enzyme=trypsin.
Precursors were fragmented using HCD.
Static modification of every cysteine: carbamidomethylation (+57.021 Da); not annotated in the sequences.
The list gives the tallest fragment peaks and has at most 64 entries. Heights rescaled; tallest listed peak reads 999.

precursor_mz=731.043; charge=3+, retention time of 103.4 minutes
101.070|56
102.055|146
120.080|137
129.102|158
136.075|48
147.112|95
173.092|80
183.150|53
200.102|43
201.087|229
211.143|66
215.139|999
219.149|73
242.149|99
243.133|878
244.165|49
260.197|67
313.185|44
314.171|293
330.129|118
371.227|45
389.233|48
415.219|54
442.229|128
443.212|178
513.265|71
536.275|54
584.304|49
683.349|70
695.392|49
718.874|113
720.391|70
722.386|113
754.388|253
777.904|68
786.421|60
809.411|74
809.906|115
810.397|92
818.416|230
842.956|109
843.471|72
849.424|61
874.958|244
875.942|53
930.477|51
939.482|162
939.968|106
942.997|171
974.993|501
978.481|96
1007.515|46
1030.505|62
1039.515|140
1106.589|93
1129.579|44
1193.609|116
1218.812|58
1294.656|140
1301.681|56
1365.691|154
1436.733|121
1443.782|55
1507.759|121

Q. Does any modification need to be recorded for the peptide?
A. Yes, the following: oxidation on M17.

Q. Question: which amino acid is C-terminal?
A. K = lysine.

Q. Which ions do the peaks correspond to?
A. {"147.11": "y1", "260.20": "y2", "389.23": "y3", "536.28": "y4", "720.39": "y6", "978.48": "y8", "1106.59": "y9", "1193.61": "y10", "1294.66": "y11", "1365.69": "y12", "683.35": "y12^2", "1436.73": "y13", "718.87": "y13^2", "1507.76": "y14", "754.39": "y14^2", "818.42": "y15^2", "874.96": "y16^2", "939.48": "y17^2", "974.99": "y18^2", "1039.52": "y19^2", "243.13": "b2", "314.17": "b3", "443.21": "b4", "129.10": "y1-H2O", "371.23": "y3-H2O", "722.39": "y14-CH4SO^2", "786.42": "y15-CH4SO^2", "809.91": "y15-NH3^2", "842.96": "y16-CH4SO^2", "930.48": "y17-H2O^2", "943.00": "y18-CH4SO^2", "1007.52": "y19-CH4SO^2", "1030.51": "y19-H2O^2", "809.41": "b8-NH3", "215.14": "a2", "415.22": "a4", "173.09": "int. AT", "200.10": "int. QA", "201.09": "int. EA", "242.15": "int. LQ", "313.19": "int. LQA", "330.13": "int. EAE", "442.23": "int. AELQ", "101.07": "Imm-Q", "102.06": "Imm-E"}

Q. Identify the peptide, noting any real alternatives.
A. LEAELQAAATSKEEALM[Oxidation]ELK, 99%

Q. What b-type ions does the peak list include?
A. b2, b3 and b4.